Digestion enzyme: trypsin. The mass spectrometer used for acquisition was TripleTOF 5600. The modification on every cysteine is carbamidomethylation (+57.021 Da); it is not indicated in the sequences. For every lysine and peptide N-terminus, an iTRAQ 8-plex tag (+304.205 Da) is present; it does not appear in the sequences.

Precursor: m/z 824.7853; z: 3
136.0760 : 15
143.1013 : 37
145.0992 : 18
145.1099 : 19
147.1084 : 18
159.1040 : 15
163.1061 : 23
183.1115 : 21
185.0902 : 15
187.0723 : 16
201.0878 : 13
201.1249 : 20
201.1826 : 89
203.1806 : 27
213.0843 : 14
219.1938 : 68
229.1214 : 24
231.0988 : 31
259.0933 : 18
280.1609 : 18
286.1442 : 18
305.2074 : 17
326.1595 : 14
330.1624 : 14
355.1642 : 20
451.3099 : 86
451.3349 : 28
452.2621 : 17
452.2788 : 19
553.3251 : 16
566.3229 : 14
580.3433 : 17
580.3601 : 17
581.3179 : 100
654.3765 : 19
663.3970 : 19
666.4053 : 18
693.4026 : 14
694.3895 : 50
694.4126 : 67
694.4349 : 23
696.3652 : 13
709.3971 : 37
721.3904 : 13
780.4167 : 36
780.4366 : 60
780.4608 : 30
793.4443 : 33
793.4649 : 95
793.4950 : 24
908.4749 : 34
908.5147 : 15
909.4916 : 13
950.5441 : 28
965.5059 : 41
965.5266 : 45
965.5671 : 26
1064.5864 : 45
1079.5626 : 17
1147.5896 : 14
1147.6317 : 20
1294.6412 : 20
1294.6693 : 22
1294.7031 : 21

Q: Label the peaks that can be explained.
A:
  451.3099 y1
  580.3601 y2
  709.3971 y3
  780.4366 y4
  950.5441 y6
  452.2788 b1
  581.3179 b2
  694.4126 b3
  793.4649 b4
  908.5147 b5
  965.5266 b6
  1064.5864 b7
  1294.6693 b9
  696.3652 y10-NH3++
  1147.6317 b8-H2O
  553.3251 a2
  666.4053 a3
  330.1624 VTE internal

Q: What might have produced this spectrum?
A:
- FEIVN(+0.98)GVTEVEGIAEEK | very strong, 98%